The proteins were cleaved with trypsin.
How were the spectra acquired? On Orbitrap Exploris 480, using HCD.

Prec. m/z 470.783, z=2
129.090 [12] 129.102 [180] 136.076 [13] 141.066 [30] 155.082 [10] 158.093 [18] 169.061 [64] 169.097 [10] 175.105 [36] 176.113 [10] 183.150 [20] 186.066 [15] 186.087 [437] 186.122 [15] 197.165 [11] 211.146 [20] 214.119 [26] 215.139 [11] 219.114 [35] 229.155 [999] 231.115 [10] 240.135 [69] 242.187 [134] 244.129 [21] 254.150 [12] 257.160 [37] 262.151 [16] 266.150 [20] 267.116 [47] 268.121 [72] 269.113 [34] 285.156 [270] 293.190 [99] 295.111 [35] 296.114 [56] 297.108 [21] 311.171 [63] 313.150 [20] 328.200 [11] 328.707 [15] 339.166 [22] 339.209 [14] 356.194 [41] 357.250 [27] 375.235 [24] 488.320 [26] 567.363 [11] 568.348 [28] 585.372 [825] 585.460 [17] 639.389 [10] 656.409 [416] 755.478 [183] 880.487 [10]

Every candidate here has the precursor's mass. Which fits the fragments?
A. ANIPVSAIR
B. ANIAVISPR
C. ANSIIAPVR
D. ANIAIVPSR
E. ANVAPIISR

ANVAPIISR, choice E. Compare the matched b and y ions: 2 for A, 2 for B, 2 for C, 3 for D and 11 for E.

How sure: very high, 99%
Peak labels: {"a2": 158.09, "b2-NH3": 169.06, "internal AP": 169.10, "internal PI-CO": 183.15, "b2": 186.09, "internal NV-CO": 186.12, "internal PI": 211.15, "internal NV": 214.12, "a3": 257.16, "y2": 262.15, "b3": 285.16, "y5(2+)": 293.19, "a4": 328.20, "y6(2+)": 328.71, "b4-NH3": 339.17, "b4": 356.19, "y3": 375.24, "y4": 488.32, "y5-H2O": 567.36, "y5-NH3": 568.35, "y5": 585.37, "y6-NH3": 639.39, "y6": 656.41, "y7": 755.48}